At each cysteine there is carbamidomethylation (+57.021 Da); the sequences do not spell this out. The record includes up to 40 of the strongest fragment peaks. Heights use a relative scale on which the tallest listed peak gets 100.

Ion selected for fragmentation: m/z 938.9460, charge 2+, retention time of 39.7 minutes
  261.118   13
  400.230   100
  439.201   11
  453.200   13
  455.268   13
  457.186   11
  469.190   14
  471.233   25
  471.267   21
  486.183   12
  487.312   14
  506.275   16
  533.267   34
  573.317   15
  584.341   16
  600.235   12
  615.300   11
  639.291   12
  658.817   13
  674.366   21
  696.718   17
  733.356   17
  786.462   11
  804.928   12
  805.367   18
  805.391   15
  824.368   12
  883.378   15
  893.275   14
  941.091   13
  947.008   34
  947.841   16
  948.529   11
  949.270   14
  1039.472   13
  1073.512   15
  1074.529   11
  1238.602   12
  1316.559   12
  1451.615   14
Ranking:
1) GGLGFEGWGDDITTAPQR [0.90]
Chemical formula: C82H121N23O28
Precursor mass error: +1.2 ppm
Species: Caulobacter vibrioides
Neutral mass: 1875.877 Da
Explained peaks: y3 400.230, y4 471.267, y12++ 658.817, y7 786.462, y10 1073.512

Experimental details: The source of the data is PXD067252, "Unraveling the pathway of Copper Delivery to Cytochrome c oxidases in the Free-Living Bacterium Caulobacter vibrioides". The sample was obtained from Caulobacter vibrioides NA1000. The study examines how Caulobacter vibrioides delivers copper to its aa3-type and cbb3-type cytochrome c oxidases, including the roles of the FixI ATPase, the PccA chaperone, CtaG and the outer membrane receptor TccA. Label-free proteomics compared whole-cell proteomes of wild type and Cu-trafficking or oxidase mutants, and of cells grown aerobically or microaerobically in PYE medium. Experimental condition: strain: NA1000; material: whole cells. Proteolysis: trypsin. The instrument used was timsTOF Pro.